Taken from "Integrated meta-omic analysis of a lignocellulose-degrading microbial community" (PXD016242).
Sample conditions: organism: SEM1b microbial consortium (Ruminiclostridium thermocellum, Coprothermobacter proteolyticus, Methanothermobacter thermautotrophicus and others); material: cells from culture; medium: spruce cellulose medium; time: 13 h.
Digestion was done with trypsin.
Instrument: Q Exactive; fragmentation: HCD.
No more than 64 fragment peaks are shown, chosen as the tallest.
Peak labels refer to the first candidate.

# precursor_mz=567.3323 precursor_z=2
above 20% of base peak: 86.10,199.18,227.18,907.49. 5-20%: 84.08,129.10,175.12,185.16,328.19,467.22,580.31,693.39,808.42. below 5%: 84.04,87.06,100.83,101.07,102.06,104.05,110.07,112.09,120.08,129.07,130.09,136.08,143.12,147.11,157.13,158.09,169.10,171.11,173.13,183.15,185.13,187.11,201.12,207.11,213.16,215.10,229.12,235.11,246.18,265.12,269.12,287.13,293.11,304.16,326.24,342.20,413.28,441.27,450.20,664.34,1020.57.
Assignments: 175.12 -> y1; 304.16 -> y2; 467.22 -> y3; 580.31 -> y4; 693.39 -> y5; 808.42 -> y6; 907.49 -> y7; 1020.57 -> y8; 227.18 -> b2; 326.24 -> b3; 441.27 -> b4; 158.09 -> y1-NH3; 287.13 -> y2-NH3; 450.20 -> y3-NH3; 199.18 -> a2; 413.28 -> a4; 185.16 -> IV-CO internal; 187.11 -> VD-CO internal; 201.12 -> DL-CO internal; 213.16 -> IV internal; 215.10 -> VD internal; 229.12 -> DL internal; 265.12 -> YE-CO internal; 293.11 -> YE internal; 328.19 -> IVD internal; 342.20 -> DLI internal; 84.04 -> immonium E-H2O; 86.10 -> immonium L/I; 102.06 -> immonium E; 112.09 -> immonium R-NH3; 136.08 -> immonium Y
Possible identities:
1) LIVDLIYER: 0.99
Chemical formula: C53H88N12O15
Theoretical neutral mass: 1132.6492 Da
Matched intensity: 86%
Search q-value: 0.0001
Protein's organism: Methanothermobacter thermautotrophicus